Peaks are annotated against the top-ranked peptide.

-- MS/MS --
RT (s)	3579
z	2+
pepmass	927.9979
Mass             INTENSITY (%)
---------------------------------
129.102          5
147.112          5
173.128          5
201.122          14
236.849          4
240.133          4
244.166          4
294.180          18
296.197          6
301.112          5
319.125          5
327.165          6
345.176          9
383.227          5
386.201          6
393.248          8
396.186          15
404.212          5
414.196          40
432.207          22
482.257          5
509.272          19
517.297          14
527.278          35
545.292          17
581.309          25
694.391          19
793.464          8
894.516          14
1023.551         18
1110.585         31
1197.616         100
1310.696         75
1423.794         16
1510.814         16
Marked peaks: y1-H2O at 129.102; y1 at 147.112; a2 at 173.128; b2 at 201.122; b3-H2O at 240.133; y2 at 294.180; internal-SGSS at 319.125; b4-H2O at 327.165; b4 at 345.176; y3 at 393.248; a5 at 404.212; b5-H2O at 414.196; b5 at 432.207; a6 at 517.297; b6-H2O at 527.278; b6 at 545.292; y5 at 581.309; y6 at 694.391; y7 at 793.464; y8 at 894.516; y9 at 1023.551; y10 at 1110.585; y11 at 1197.616; y12 at 1310.696; y13 at 1423.794; y14 at 1510.814
ID: ISGSSILSSETVLGMVFK (99%)
Mods: none
Chemical formula: C82H139N19O27S
Precursor mass error: +0.2 ppm
Share of listed intensity explained: 89%
Bonds covered: 14 of 17
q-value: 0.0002
Observed mass: 1853.981 Da
Order not fixed by the main ion series: I1-S2, G3-S4, G14-M15

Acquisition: Sample conditions: material: salivary glands (mature females); extract: soluble protein, trypsin digest. The proteins underwent trypsin digestion. MS used: Q Exactive Plus.